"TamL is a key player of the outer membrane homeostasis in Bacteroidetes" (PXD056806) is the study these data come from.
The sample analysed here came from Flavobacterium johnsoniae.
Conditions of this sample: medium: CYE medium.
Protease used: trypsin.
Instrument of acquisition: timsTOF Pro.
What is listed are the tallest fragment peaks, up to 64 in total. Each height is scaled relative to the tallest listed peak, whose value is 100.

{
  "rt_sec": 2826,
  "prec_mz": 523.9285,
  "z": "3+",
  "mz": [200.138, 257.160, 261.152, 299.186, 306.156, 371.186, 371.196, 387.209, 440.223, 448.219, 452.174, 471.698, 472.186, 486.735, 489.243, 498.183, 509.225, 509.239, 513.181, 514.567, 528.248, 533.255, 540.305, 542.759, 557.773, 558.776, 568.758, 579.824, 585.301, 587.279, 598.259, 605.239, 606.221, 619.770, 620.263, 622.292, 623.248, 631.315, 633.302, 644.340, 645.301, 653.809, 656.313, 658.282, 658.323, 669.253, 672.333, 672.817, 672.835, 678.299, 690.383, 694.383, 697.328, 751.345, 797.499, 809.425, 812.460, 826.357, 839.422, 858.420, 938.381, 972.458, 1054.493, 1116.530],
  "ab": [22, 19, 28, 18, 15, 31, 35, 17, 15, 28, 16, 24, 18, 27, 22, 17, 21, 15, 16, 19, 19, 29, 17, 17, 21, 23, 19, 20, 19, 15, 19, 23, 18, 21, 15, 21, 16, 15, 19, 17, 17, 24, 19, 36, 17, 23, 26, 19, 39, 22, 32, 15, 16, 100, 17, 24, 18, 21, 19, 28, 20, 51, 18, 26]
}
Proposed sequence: NIVEAANTVMEHNK (90%)
Calculated monoisotopic mass: 1568.7617 Da | Error: +1.3 ppm | Explained intensity: 17% | Bonds covered: 6 of 13 | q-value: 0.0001 | Order not fixed by the main ion series: N1-I2, T8-H12, N13-K14
Matched peaks:
972.458: y8+
448.219: y12+++
858.420: y7+
261.152: y2+
486.735: y8++
200.138: a2+
622.292: y11++
557.773: y10++
509.239: y4-H2O+